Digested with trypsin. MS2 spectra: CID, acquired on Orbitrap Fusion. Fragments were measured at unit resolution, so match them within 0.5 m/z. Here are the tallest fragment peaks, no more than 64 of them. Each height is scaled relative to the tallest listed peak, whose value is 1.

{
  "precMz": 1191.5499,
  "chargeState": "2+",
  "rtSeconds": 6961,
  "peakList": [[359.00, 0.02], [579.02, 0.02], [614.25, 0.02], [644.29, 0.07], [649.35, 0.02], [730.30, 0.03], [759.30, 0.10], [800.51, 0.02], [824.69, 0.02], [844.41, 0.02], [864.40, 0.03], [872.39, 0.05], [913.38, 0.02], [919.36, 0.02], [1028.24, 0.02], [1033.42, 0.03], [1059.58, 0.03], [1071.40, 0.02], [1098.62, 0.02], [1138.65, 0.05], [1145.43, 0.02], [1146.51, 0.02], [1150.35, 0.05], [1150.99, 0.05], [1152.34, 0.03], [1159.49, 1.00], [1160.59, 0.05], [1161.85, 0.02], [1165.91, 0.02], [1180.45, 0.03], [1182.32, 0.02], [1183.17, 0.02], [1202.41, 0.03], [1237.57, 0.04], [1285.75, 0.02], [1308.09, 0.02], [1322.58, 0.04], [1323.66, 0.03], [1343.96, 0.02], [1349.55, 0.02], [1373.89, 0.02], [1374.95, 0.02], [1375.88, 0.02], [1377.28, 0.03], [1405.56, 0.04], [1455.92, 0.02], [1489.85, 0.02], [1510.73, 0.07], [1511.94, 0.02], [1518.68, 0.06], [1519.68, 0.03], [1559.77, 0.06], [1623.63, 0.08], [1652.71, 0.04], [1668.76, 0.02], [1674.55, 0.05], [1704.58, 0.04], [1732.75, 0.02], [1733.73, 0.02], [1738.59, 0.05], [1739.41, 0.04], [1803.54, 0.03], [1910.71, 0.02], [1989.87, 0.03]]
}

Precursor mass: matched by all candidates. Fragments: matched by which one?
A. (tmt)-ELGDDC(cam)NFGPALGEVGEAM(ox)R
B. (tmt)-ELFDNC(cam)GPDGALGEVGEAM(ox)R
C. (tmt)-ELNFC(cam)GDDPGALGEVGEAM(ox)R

A fits best. The number of matched b and y ions is 20 for A, 11 for B and 12 for C.

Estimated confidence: 0.99
Peak identities:
y8: 864.40
y11: 1145.43
y13: 1349.55
y15: 1623.63
y18: 1910.71
b4: 644.29
b5: 759.30
b6: 919.36
b7: 1033.42
b8: 1180.45
b9: 1237.57
b11: 1405.56
b12: 1518.68
b14: 1704.58
b17: 1989.87
b12 isotope: 1519.68